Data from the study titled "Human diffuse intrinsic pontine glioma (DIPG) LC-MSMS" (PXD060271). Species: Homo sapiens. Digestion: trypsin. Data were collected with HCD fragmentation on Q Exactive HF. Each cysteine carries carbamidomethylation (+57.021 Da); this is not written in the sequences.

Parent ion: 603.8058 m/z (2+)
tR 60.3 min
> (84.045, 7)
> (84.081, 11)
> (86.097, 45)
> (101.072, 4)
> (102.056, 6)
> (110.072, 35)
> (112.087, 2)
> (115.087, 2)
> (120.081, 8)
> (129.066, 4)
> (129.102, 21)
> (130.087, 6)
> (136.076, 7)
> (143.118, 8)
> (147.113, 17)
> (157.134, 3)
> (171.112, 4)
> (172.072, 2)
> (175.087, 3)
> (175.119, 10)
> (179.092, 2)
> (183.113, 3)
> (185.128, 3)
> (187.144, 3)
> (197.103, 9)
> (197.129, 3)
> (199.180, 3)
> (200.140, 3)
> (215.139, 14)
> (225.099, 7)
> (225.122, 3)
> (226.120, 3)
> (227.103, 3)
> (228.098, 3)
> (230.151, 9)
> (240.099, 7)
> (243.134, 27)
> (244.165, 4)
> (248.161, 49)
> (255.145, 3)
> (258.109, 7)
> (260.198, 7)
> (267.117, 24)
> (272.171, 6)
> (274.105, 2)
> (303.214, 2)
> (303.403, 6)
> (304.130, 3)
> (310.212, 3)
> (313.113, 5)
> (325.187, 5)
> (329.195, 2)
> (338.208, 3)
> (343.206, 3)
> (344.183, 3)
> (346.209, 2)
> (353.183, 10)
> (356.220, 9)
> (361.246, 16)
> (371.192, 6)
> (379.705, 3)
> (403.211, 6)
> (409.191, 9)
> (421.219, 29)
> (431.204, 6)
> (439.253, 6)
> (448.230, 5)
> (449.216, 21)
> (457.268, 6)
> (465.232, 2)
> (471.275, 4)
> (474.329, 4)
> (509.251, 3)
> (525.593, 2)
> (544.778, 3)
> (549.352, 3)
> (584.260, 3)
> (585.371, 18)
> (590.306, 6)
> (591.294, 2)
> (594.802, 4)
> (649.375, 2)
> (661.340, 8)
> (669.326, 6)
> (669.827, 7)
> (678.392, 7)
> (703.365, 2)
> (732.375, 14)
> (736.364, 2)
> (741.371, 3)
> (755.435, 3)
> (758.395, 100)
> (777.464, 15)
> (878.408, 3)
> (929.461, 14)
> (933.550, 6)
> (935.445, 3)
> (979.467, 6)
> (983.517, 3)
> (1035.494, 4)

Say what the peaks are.
a1 (84.045), imm L/I (86.097), imm Q (101.072), imm H (110.072), imm R-NH3 (112.087), imm F (120.081), y1 (175.119), a2 (197.129), b2 (225.122), y2-NH3 (255.145), y2 (272.171), y3 (329.195), y7-NH3^2+ (371.192), y7^2+ (379.705), a4 (421.219), b4-H2O (431.204), y8^2+ (448.230), b4 (449.216), y5 (590.306), parent-H2O^2+ (594.802), y6 (661.340), y7-NH3 (741.371), y7 (758.395), b8 (878.408), b9 (935.445)

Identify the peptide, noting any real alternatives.
  [-17.0265]-QLSHPANFGPR (confident)

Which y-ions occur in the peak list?
y1, y2, y3, y5, y6, y7 and y8.

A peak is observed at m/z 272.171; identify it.
What appears at m/z 272.171 is y2, namely the last 2 residues (PR), charge 1+.

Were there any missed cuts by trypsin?
Missed sites: 0.